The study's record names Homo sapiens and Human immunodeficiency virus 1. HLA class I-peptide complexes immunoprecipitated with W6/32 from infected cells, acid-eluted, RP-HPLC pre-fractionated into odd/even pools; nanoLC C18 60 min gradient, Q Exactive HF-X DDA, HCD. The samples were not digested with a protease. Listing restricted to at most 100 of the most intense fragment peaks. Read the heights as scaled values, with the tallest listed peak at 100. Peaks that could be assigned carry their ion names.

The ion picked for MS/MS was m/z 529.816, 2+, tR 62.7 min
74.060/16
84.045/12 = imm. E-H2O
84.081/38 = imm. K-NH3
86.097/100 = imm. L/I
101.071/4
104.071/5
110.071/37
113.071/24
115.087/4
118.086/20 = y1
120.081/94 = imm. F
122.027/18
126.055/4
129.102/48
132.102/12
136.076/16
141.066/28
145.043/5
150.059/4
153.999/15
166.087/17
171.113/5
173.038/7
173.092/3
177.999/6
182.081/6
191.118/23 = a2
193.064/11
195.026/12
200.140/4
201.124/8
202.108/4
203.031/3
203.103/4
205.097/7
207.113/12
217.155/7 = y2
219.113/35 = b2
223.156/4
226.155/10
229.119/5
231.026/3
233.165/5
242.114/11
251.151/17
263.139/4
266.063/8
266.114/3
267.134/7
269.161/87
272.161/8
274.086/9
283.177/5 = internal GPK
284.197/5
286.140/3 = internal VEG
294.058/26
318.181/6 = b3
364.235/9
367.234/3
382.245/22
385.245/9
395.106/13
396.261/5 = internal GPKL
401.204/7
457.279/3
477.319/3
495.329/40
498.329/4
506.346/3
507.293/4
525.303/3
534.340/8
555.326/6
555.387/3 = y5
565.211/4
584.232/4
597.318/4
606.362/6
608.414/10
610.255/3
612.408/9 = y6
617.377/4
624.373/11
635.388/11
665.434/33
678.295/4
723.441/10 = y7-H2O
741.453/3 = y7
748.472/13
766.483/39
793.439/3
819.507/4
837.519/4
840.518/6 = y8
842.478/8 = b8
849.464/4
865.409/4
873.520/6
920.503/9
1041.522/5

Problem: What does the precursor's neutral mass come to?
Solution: 1057.617 Da, the result of (m/z minus 1.00728) times 2.

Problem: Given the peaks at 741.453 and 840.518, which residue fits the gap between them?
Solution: The gap equals 99.065 and corresponds to valine (V), which has a residue mass of 99.068.

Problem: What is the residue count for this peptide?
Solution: 10 amino acid residues.

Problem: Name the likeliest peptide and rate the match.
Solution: FAVEGPKLVV, firm, 99%